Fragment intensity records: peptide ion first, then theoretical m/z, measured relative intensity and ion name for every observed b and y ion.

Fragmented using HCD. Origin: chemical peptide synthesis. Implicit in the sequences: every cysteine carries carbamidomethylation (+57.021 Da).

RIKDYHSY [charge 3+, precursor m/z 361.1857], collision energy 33
182.08	100	y1
257.16	16	b4^2
269.11	28	y2
270.19	68	b2
398.29	26	b3
406.17	31	y3
407.22	91	b6^2
450.74	23	b7^2
513.31	74	b4
569.24	5	y4
676.38	11	b5
684.26	9	y5

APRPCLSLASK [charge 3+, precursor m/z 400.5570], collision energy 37
147.11	58	y1
163.10	2	b3^2
169.10	5	b2
234.14	100	y2
291.64	4	b5^2
305.18	63	y3
325.20	17	b3
348.19	2	b6^2
418.27	21	y4
422.25	4	b4
438.24	2	y8^2
505.30	31	y5
516.29	5	y9^2
564.81	10	y10^2
582.28	39	b5
618.38	4	y6
695.37	8	b6
782.40	6	b7
875.47	2	y8
895.48	12	b8

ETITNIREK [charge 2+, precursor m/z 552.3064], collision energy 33
147.11	100	y1
231.10	71	b2
380.72	34	y6^2
432.26	44	y3
437.26	16	y7^2
545.34	65	y4

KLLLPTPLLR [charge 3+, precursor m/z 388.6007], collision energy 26
175.12	7	y1
242.19	1	b2
249.67	31	y4^2
283.21	2	b5^2
288.20	11	y2
333.73	2	b6^2
348.72	1	y6^2
355.27	8	b3
401.29	20	y3
468.35	62	b4
498.34	100	y4
565.41	5	b5
599.39	4	y5
666.45	4	b6
696.44	2	y6

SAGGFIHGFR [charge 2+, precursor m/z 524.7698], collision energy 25
159.08	17	b2
175.12	4	y1
216.10	4	b3
273.12	6	b4
315.18	3	y5^2
322.19	4	y2
379.21	29	y3
388.71	5	y6^2
417.22	14	y7^2
420.19	13	b5
445.74	100	y8^2
481.25	27	y9^2
516.27	58	y4
533.27	6	b6
629.35	30	y5
670.33	13	b7
727.35	2	b8
776.42	11	y6
833.44	8	y7
874.42	4	b9
890.46	47	y8

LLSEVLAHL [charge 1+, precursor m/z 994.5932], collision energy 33
227.18	20	b2
269.16	100	y2
314.21	11	b3
340.20	43	y3
443.25	22	b4
453.28	26	y4
542.32	33	b5
552.35	8	y5
655.40	5	b6
681.39	5	y6
726.44	9	b7
768.43	8	y7
863.50	21	b8

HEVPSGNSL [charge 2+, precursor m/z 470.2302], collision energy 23
110.07	7	H immonium
132.10	37	y1
219.13	60	y2
267.11	17	b2
333.18	3	y3
361.17	15	b7^2
366.18	58	b3
404.68	78	b8^2
550.26	31	b5
574.28	17	y6
607.28	34	b6
721.33	100	b7
808.36	57	b8

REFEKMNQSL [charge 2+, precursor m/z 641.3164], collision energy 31
132.10	14	y1
219.13	23	y2
286.15	11	b2
411.20	10	b6^2
433.22	10	b3
468.22	18	b7^2
532.25	29	b8^2
562.26	100	b4
563.27	18	y9^2
575.77	35	b9^2
690.36	52	b5
720.37	13	y6
821.40	45	b6
935.44	44	b7

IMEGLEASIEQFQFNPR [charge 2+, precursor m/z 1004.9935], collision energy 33
175.12	25	y1
245.13	28	b2
272.17	55	y2
374.17	11	b3
386.21	24	y3
431.20	28	b4
533.28	25	y4
544.28	8	b5
633.32	2	y10^2
661.34	29	y5
673.32	7	b6
744.36	6	b7
808.41	36	y6
831.39	2	b8
936.47	52	y7
944.48	3	b9
1065.51	88	y8
1178.60	47	y9
1265.63	100	y10
1336.66	95	y11
1465.71	68	y12
1578.79	11	y13
1635.81	21	y14
1764.86	10	y15

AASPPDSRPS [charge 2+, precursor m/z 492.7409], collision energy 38
143.08	17	b2
203.10	5	y2
230.11	6	b3
329.66	33	y6^2
359.20	1	y3
378.19	78	y7^2
446.24	50	y4
561.26	16	y5
658.32	100	y6
755.37	24	y7
842.40	7	y8

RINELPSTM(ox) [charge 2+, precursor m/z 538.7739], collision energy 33
166.05	51	y1
267.10	36	y2
354.13	5	y3
384.24	4	b3
451.19	36	y4
513.28	79	b4
626.36	100	b5
723.41	3	b6
810.45	25	b7
911.49	17	b8

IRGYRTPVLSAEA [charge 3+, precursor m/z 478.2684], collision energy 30
219.10	2	y2
270.19	1	b2
472.28	12	b8^2
528.82	16	b9^2
572.34	40	b10^2
607.85	76	b11^2
672.38	100	b12^2